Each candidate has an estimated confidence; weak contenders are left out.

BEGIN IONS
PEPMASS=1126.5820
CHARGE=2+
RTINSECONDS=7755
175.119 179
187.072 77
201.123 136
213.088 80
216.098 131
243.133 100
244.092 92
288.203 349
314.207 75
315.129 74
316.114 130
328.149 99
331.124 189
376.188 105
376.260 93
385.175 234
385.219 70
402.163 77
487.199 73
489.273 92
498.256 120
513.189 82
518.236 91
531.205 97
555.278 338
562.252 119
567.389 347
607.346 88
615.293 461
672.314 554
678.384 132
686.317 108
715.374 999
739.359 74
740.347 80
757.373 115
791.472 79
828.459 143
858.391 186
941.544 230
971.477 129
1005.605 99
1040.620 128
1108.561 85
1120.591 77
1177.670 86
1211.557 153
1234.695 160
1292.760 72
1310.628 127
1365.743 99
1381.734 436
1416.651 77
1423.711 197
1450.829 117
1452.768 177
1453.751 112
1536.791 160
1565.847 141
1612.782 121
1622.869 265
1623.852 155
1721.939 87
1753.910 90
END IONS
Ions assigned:
* 607.346 = y5
* 678.384 = y6
* 791.472 = y7
* 1005.605 = y9
* 1292.760 = y12
* 1450.829 = y14
* 1565.847 = y15
* 1622.869 = y16
* 1721.939 = y17
* 385.175 = b4-NH3
* 615.293 = b13-H2O^2
Best hit: SKDAEVGDGTTSVTLLAAEFLK
Confidence in the match: good, 90%
Formula: C98H162N24O36
Monoisotopic mass: 2251.1584 Da
Precursor error: -4.0 ppm

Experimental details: The sample is from Mus musculus. The sample was digested using trypsin. Spectra were acquired by HCD fragmentation.